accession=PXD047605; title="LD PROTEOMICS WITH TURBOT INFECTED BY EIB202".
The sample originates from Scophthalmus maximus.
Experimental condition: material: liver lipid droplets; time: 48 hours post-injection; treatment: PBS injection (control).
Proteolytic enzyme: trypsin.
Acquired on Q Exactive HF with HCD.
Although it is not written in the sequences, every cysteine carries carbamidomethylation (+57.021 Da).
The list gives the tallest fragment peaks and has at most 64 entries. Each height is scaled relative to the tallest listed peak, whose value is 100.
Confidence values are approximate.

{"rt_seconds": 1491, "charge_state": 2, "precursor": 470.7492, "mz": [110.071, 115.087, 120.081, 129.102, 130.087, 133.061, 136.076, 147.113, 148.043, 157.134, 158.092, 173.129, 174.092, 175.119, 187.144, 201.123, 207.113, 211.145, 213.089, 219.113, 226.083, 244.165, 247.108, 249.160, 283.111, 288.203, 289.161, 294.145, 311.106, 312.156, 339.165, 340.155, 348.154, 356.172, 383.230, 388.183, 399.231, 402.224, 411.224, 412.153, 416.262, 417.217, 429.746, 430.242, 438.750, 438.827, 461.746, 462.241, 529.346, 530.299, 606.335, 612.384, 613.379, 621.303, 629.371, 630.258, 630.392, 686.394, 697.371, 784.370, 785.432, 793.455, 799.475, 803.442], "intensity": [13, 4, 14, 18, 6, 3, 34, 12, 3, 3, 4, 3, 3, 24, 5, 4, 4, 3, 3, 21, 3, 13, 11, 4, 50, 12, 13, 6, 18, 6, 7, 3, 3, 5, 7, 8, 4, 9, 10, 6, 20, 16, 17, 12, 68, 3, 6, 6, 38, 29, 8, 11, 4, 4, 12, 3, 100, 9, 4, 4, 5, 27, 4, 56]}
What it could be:
  M(+15.99)YTLQLR (0.99)
Modified residues: oxidation on M1
Elemental formula: C41H69N11O12S
Theoretical neutral mass: 939.4848 Da
Explained intensity: 51%
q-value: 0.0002
Measured neutral mass: 939.484 Da
Stretches of unproven order: none
Assigned peaks: 175.119 -> y1; 288.203 -> y2; 416.262 -> y3; 529.346 -> y4; 630.392 -> y5; 793.455 -> y6; 311.106 -> b2; 412.153 -> b3; 158.092 -> y1-NH3; 399.231 -> y3-NH3; 612.384 -> y5-H2O; 247.108 -> b2-CH4SO; 348.154 -> b3-CH4SO; 283.111 -> a2; 438.750 -> parent-CH4SO++; 461.746 -> parent-H2O++; 136.076 -> immonium Y